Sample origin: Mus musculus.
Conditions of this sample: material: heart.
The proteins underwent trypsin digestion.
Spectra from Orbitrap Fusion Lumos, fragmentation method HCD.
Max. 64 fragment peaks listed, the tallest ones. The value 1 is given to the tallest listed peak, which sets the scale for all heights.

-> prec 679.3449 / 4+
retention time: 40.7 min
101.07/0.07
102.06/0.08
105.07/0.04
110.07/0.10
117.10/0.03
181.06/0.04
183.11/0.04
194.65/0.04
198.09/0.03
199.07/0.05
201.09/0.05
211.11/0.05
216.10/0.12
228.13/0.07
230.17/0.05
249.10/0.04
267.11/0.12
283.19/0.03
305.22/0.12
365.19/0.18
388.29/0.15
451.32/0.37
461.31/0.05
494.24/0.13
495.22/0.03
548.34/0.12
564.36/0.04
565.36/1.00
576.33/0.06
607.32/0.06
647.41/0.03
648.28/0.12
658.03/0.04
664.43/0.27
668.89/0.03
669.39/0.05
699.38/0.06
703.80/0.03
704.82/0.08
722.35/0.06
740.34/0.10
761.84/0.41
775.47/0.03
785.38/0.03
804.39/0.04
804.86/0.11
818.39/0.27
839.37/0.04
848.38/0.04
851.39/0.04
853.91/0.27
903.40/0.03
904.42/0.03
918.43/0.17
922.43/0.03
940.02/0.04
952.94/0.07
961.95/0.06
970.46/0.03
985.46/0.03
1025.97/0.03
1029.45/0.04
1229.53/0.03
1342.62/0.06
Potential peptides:
#1 VQHELDEAEERADIAESQVNK(tmtpro) - 0.99
PTMs: a TMTpro tag on K21
Elemental formula: C107[13C]7H185N31[15N]2O43
Precursor error: +0.9 ppm
Matched peaks:
101.07 immonium Q
102.06 immonium E
110.07 immonium H
198.09 internal SQ-H2O
201.09 internal EA
211.11 b2-NH3
216.10 internal SQ
228.13 b2
249.10 internal HE-H2O
267.11 internal HE
283.19 y2 2+
305.22 cleaved tag
365.19 b3
451.32 y1
494.24 b4
495.22 internal HELD
548.34 y2-NH3
565.36 y2
607.32 b5
647.41 y3-NH3
664.43 y3
722.35 b6
761.84 b13 2+
775.47 y4-NH3
818.39 b14 2+
851.39 b7
853.91 b15 2+
904.42 b8-H2O
918.43 b16 2+
922.43 b8
952.94 b17-H2O 2+
961.95 b17 2+
1025.97 b18 2+